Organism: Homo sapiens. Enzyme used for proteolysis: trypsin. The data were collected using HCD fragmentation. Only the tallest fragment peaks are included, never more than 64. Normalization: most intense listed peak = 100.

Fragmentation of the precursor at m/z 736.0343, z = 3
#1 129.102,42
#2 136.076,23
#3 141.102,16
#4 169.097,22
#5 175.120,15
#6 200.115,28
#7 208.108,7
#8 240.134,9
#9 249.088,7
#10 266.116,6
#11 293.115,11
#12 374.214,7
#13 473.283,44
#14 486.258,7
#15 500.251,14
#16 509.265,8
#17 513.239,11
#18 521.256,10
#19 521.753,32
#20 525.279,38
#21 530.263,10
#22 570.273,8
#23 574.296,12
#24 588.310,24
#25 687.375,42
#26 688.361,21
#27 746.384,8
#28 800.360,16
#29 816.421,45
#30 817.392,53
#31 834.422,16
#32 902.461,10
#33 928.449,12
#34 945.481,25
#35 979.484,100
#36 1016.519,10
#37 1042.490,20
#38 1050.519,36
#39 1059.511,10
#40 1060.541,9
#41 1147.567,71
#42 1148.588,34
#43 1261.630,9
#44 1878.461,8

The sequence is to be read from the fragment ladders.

With a charge of 3+, the precursor at m/z 736.0343 amounts to 2205.081 Da as a neutral molecule.

Stepping through the y ions from the C-terminus, beginning from water plus a proton (19.018):
y1 175.120: +156.102 = R
y3 374.214: +199.094 = a gap consistent with A + Q
y4 473.283: +99.069 = V
y5 588.310: +115.027 = D
y6 687.375: +99.065 = V
y7 816.421: +129.046 = E
y8 979.484: +163.063 = Y
y9 1050.519: +71.035 = A
y10 1147.567: +97.048 = P
y11 1261.630: +114.063 = N
What is left from the last y ion to MH+: 944.46 = an unread stretch

The b-ion series, read from the N-terminus, with a start of 1.007 (one proton):
b 200.115: +199.108 = a gap consistent with A + Q
b 525.279: +325.164 = an unread stretch
b 817.392: +292.113 = a gap consistent with E + Y
b 945.481: +128.089 = K
b 1059.511: +114.030 = N

These steps get as far as <gap 199.108><gap 325.164><gap 292.113>KNPAYEVDV<gap 199.094>R, leaving the gaps open.

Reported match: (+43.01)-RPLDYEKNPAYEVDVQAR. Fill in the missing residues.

199.108 Da is (+43.01)-R, whose residues add up to 199.107.
325.164 Da is PLD, whose residues add up to 325.164.
292.113 Da is YE, whose residues add up to 292.106.
199.094 Da is QA, whose residues add up to 199.096.
Whole peptide: calculated 2205.081 Da, measured 2205.081.

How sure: probable, 90%
Peak identities:
* 979.484 = y(8)
* 1147.567 = y(10)
* 817.392 = b(6)
* 816.421 = y(7)
* 473.283 = y(4)
* 687.375 = y(6)
* 525.279 = b(4)
* 1050.519 = y(9)
* 521.753 = b(8)-NH3++
* 200.115 = b(1)
* 945.481 = b(7)
* 588.310 = y(5)
* 136.076 = Imm-Y
* 169.097 = int PA
* 1042.490 = b(8)-NH3
* 800.360 = b(6)-NH3
* 141.102 = int PA-CO
* 175.120 = y(1)
* 574.296 = y(10)++
* 928.449 = b(7)-NH3
* 293.115 = int YE
* 530.263 = b(8)++
* 521.256 = b(8)-H2O++
* 1059.511 = b(8)
* 1261.630 = y(11)
* 570.273 = b(9)-NH3++
* 374.214 = y(3)